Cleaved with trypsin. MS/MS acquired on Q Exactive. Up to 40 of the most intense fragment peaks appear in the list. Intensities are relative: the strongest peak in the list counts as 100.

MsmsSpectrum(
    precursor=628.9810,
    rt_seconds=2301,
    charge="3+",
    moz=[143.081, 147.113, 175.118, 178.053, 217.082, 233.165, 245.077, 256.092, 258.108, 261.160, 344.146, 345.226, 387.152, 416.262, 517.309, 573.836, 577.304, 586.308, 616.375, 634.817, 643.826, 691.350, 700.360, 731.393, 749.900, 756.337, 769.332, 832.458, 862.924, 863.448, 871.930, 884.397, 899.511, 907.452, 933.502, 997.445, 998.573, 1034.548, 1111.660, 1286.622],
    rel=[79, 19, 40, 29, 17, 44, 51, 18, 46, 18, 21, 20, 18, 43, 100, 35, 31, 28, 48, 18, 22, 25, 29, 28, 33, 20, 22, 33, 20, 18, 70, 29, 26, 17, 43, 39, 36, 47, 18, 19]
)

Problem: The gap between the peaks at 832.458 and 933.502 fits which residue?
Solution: Taking the difference yields 101.044, in agreement with threonine (T), residue mass 101.048.

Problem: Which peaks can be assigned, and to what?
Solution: 143.081 is b2, 175.118 is y1, 217.082 is int(TD), 245.077 is int(DE), 258.108 is b3, 344.146 is int(DEV), 345.226 is y3, 387.152 is b4, 416.262 is y4, 517.309 is y5, 577.304 is y11-H2O^2, 586.308 is y11^2, 616.375 is y6, 634.817 is y12-H2O^2, 643.826 is y12^2, 691.350 is y13-H2O^2, 700.360 is y13^2, 731.393 is y7, 749.900 is y14^2, 832.458 is y8, 862.924 is y16-H2O^2, 871.930 is y16^2, 907.452 is y17^2, 933.502 is y9, 1034.548 is y10, 1286.622 is y12

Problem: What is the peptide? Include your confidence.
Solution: AADEVIDHTTTDVTAAVR
Match confidence: 99%

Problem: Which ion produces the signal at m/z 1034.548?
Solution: Ion y10 is the peak at m/z 1034.548: the last 10 residues (TTTDVTAAVR), charge 1+.